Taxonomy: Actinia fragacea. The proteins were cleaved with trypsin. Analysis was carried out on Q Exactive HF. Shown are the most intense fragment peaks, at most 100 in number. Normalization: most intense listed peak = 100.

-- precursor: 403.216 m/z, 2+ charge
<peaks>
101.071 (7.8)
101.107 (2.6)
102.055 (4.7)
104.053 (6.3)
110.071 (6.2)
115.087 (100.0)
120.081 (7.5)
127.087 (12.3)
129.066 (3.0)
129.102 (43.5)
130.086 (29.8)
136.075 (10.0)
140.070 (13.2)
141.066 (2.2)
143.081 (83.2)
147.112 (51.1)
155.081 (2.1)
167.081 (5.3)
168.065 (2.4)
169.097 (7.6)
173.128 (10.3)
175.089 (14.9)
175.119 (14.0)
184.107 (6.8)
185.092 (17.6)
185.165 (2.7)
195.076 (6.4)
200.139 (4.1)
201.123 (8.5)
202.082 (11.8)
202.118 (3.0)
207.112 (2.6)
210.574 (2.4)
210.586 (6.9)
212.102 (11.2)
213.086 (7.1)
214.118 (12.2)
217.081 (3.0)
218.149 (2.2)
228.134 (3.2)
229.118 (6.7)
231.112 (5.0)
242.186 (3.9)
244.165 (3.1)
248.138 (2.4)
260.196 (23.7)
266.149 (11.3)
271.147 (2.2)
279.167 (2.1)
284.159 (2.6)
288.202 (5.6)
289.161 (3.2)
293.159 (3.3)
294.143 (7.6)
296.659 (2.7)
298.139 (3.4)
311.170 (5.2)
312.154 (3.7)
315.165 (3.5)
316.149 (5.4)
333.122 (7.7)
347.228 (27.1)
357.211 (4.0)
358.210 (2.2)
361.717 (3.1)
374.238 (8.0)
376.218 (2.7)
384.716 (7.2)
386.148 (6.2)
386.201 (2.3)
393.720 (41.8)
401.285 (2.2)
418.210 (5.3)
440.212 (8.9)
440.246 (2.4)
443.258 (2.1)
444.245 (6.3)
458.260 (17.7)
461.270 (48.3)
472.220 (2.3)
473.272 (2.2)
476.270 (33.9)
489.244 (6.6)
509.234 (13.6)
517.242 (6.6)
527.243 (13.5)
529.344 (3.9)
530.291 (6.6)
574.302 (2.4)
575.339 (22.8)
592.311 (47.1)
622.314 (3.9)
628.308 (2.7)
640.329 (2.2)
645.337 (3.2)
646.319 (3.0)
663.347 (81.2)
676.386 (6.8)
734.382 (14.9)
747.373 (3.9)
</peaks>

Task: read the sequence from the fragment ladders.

In neutral form, the 2+ precursor at m/z 403.216 has a mass of 804.417 Da.

y ions in order from the C-terminus, measured from water plus a proton (19.018):
y1 147.112: +128.094 = K
y2 260.196: +113.084 = L/I
y3 374.238: +114.042 = N
y4 461.270: +87.032 = S
y5 592.311: +131.041 = M
y6 663.347: +71.036 = A
y7 734.382: +71.035 = A
Difference between MH+ and the last y ion: 71.04 = A

The b ladder begins at 1.007 (a proton) and is read from the N-terminus:
b2 143.081: +142.074 = perhaps A + A
b3 214.118: +71.037 = A

The spectrum is assigned to AAAMSNLK, calculated mass 804.416 Da. The ladders do not distinguish L from I.

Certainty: 0.99
Interpreted peaks:
- 147.11: y1
- 260.20: y2
- 374.24: y3
- 461.27: y4
- 592.31: y5
- 296.66: y5^2+
- 663.35: y6
- 734.38: y7
- 143.08: b2
- 214.12: b3
- 129.10: y1-H2O
- 130.09: y1-NH3
- 242.19: y2-H2O
- 357.21: y3-NH3
- 443.26: y4-H2O
- 444.25: y4-NH3
- 574.30: y5-H2O
- 645.34: y6-H2O
- 646.32: y6-NH3
- 115.09: a2
- 200.14: internal NL-CO
- 202.08: internal SN
- 228.13: internal NL
- 315.17: internal SNL
- 333.12: internal MSN
- 101.11: imm(K)
- 104.05: imm(M)